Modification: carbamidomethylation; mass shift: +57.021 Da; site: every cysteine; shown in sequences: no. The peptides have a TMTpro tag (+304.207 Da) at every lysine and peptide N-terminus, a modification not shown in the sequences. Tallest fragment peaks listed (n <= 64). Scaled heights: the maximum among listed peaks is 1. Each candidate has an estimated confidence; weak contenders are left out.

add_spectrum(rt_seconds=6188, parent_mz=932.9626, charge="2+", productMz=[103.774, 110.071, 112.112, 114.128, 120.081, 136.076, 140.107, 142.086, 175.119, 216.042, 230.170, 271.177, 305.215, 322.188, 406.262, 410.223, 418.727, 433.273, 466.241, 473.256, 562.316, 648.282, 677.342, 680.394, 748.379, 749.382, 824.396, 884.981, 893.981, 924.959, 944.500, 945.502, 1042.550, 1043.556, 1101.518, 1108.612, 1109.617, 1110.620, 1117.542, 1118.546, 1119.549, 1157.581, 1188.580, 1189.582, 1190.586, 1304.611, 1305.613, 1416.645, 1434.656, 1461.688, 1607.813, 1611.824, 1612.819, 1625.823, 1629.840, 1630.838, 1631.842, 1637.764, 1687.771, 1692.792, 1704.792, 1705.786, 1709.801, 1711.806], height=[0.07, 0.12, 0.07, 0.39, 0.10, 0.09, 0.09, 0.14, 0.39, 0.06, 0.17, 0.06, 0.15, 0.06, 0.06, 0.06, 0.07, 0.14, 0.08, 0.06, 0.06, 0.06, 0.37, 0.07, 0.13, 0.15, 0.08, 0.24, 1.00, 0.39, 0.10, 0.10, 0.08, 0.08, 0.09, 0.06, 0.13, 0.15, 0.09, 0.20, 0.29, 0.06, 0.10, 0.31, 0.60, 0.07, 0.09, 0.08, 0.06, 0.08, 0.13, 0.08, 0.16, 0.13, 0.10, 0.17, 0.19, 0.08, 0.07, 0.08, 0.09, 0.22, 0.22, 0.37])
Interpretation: QEDAPVVY[+79.9663]LGSFR [very high]
Elemental formula: C75[13C]7H127N18[15N]2O27P | Bond coverage: 8 of 12 | Order taken from the database: P5-V6, V7-L9, G10-S11
Fragment ions:
imm F 120.081
imm Y 136.076
y1 175.119
imm Y(ph) 216.042
intact tag 305.215
y2 322.188
b1 433.273
y4 466.241
b2 562.316
b3 677.342
b4 748.379
b6 944.500
b6 isotope 945.502
y9 1117.542
y10 1188.580

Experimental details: The sample is from Homo sapiens. Conditions of this sample: strain: Panc 04.03; material: pancreatic cancer cells. The protease used was trypsin. Note that the data were acquired on Orbitrap Exploris 480 with HCD fragmentation.